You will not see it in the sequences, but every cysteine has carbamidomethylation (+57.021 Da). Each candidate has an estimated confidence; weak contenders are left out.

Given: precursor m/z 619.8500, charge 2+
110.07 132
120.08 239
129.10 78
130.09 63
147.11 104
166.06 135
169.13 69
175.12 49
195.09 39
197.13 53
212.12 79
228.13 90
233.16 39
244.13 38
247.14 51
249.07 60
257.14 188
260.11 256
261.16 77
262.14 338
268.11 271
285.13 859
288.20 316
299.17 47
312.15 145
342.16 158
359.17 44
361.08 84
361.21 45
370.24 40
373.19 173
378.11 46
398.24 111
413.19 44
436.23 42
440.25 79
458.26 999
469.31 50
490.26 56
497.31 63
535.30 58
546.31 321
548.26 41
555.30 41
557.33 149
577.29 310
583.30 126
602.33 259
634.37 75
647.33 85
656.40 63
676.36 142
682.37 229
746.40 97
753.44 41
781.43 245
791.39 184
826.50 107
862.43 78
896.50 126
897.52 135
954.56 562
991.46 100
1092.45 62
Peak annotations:
imm H 110.07
imm F 120.08
y1-18 129.10
y1-17 130.09
y1 147.11
int. VP-28 169.13
int. HG 195.09
int. VP 197.13
y2-18 244.13
a2 257.14
y2 262.14
b2 285.13
int. GAGL 299.17
int. PVD 312.15
b3 342.16
y3 361.21
b4 413.19
y4-18 440.25
y4 458.26
y11(2+) 546.31
a6 555.30
y5 557.33
b6 583.30
y6 656.40
b7 682.37
a8 753.44
b8 781.43
y8 826.50
y10 954.56
Interpretation: FHGAGLVVPVDK (confidence 99%)
PTMs: none
Elemental formula: C58H91N15O15
Theoretical neutral mass: 1237.6819 Da
Error: +2.9 ppm
Explained intensity: 59%
Bonds covered: 10 of 11
From protein: Histone PARylation factor 1 (HPF1, Q9NWY4)
Taxon: Homo sapiens
Neutral mass: 1237.685 Da

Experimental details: Taxon: Homo sapiens. The experiment used HCD for fragmentation.